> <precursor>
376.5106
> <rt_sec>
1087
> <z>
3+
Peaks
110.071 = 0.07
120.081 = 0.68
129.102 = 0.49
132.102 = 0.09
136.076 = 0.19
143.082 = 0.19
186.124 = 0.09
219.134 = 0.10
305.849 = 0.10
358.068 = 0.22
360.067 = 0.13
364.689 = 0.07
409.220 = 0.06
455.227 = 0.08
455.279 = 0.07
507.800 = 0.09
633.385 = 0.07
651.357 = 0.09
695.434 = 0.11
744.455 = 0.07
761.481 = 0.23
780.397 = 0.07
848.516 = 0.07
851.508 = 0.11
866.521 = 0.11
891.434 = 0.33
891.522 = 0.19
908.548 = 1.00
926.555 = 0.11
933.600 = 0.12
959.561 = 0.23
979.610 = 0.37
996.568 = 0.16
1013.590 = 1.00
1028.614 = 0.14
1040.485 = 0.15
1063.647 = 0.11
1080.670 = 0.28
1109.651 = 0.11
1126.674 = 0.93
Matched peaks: 136.08 immonium Y, 409.22 y3, 455.23 y7^2, 651.36 y5, 780.40 y6, 891.43 y7-18, 1040.49 y8
Sequences that fit:
  SMEENKRAY: 90%
PTMs: none | Error: +2.0 ppm | Intensity explained: 11% | Bonds covered: 5 of 8 | Taxon: Homo sapiens | Neutral mass: 1126.510 Da

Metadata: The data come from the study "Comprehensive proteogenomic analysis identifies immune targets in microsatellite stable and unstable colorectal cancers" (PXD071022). Organism: Homo sapiens. Recorded for this sample: material: primary tumor tissue (colon); clinical group: colorectal adenocarcinoma; extract: HLA class I peptides (W6/32 immunoprecipitation). Keep in mind that nobody digested this sample with a protease before measuring it. Acquired on Orbitrap Ascend.